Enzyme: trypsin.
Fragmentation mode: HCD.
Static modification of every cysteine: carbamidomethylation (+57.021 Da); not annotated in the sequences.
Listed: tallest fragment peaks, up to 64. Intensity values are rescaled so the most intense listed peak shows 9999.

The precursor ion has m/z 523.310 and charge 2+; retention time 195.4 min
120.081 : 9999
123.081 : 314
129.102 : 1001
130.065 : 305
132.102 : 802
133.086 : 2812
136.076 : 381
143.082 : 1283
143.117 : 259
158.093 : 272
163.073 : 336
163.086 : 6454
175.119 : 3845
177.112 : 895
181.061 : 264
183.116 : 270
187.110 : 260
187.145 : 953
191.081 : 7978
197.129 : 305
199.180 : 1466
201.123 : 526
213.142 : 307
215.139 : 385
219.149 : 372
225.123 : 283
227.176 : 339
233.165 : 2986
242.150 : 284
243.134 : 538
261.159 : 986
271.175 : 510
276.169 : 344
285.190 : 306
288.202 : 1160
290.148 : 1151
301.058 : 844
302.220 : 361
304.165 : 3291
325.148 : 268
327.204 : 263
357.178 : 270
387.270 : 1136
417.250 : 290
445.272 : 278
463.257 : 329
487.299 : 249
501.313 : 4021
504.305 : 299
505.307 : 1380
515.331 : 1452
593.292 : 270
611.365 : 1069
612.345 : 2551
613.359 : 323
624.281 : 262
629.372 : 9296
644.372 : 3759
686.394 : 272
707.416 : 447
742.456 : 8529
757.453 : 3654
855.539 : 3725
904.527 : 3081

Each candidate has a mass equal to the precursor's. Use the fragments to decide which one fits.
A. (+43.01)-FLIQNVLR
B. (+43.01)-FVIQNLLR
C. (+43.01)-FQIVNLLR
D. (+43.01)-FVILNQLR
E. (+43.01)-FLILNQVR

(A)

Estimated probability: 99%
Ions assigned:
120.08,immonium F
629.37,y(5)
742.46,y(6)
191.08,b(1)
163.09,a(1)
501.31,y(4)
175.12,y(1)
855.54,y(7)
304.17,b(2)
612.35,y(5)-NH3
199.18,int(LI-CO)
288.20,y(2)
387.27,y(3)
271.18,y(2)-NH3
276.17,a(2)
227.18,int(LI)
417.25,b(3)
242.15,int(IQ)
158.09,y(1)-NH3
327.20,int(NVL)